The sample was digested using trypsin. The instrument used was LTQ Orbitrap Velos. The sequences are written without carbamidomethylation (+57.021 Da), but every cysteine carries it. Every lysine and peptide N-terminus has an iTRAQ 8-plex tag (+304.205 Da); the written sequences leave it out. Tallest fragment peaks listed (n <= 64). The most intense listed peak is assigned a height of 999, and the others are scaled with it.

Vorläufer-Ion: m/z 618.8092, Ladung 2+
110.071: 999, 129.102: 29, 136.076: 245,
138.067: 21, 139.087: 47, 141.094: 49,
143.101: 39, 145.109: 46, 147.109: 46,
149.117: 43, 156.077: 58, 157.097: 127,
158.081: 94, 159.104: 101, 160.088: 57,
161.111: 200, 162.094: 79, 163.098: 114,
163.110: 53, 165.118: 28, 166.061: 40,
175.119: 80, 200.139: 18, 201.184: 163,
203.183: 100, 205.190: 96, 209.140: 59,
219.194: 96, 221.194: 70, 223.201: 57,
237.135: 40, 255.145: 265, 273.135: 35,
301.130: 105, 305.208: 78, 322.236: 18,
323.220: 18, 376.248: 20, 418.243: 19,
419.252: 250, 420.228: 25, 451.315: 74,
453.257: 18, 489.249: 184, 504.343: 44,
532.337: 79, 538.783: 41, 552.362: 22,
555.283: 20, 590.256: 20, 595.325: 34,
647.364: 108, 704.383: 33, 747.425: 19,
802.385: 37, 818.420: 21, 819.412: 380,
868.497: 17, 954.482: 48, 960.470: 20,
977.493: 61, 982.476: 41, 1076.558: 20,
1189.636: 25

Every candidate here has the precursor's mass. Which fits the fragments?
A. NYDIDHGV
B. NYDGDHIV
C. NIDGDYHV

Candidate C. The matched b and y ions number 1 for A, 1 for B and 8 for C.

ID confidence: secure
Peak identities: H immonium at 110.071, Y immonium at 136.076, y2-H2O at 237.135, y2 at 255.145, internal-YH-CO at 273.135, internal-YH at 301.130, b1 at 419.252, a2 at 504.343, b2 at 532.337, y5 at 590.256, b3 at 647.364, b4 at 704.383, b5-NH3 at 802.385, b5 at 819.412, a6 at 954.482, b6 at 982.476